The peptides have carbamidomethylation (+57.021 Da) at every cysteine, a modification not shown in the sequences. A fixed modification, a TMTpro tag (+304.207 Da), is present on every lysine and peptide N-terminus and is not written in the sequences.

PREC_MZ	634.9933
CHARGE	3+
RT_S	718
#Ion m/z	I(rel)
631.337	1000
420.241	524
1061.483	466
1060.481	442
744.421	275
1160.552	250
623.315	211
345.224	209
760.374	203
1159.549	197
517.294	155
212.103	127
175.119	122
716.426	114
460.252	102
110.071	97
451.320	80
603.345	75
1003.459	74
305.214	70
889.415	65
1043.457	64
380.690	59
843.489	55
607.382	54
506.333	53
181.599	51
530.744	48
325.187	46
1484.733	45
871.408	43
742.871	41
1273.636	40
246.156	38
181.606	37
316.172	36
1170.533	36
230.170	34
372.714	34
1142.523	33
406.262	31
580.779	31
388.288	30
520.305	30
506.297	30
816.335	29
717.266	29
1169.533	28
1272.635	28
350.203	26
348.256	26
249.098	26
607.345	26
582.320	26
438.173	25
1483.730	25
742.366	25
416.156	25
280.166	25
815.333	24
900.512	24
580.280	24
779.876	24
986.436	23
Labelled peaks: 175.119 = y1 +R; 246.156 = y2 +A; 345.224 = y3 +V; 460.252 = y4 +D; 623.315 = y5 +Y; 760.374 = y6 +H; 380.690 = y6(2+); 889.415 = y7 +E; 1003.459 = y8 +N; 1060.481 = y9 +G; 530.744 = y9(2+); 1159.549 = y10 +V; 580.280 = y10(2+); 1272.635 = y11 +I; 1483.730 = y13 +PN; 742.366 = y13(2+); 420.241 = b1 +D; 517.294 = b2 +P; 631.337 = b3 +N; 744.421 = b4 +I; 843.489 = b5 +V; 900.512 = b6 +G; 779.876 = b11(2+); 871.408 = y7-H2O; 986.436 = y8-NH3; 1043.457 = y9-NH3; 1142.523 = y10-NH3; 603.345 = a3; 716.426 = a4; 212.103 = int PN; 325.187 = int PNI; 416.156 = int HYD; 438.173 = int GNEH; 110.071 = imm H; 305.214 = tag ion; 580.779 = y10(2+) M+1; 742.871 = y13(2+) M+1; 1061.483 = y9 M+1; 1160.552 = y10 M+1; 1273.636 = y11 M+1; 1484.733 = y13 M+1
What it could be:
  DPNIVGNEHYDVAR (confidence 99%)
Mods: only the fixed ones | Molecular formula: C76[13C]7H128N22[15N]2O27 | Theoretical neutral mass: 1901.9556 Da | Error: +1.3 ppm | Intensity explained: 87% | Backbone bonds with an ion: 13 of 13 | Source protein: ATP synthase F(1) complex catalytic subunit beta, mitochondrial (Atp5f1b, P56480) | Protein positions: 409-422 | Taxon: Mus musculus | Measured neutral mass: 1901.958 Da | Termini: one end was not made by the enzyme | Residues the ladder does not order: none

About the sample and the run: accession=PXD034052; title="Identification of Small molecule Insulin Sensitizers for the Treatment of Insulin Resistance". The analysed material came from Mus musculus. Recorded for this sample: multiplex: pooled TMTpro-16plex channels of mixed experimental conditions. Proteins were digested with trypsin. Instrument used: Orbitrap Eclipse. Fragmentation used: HCD.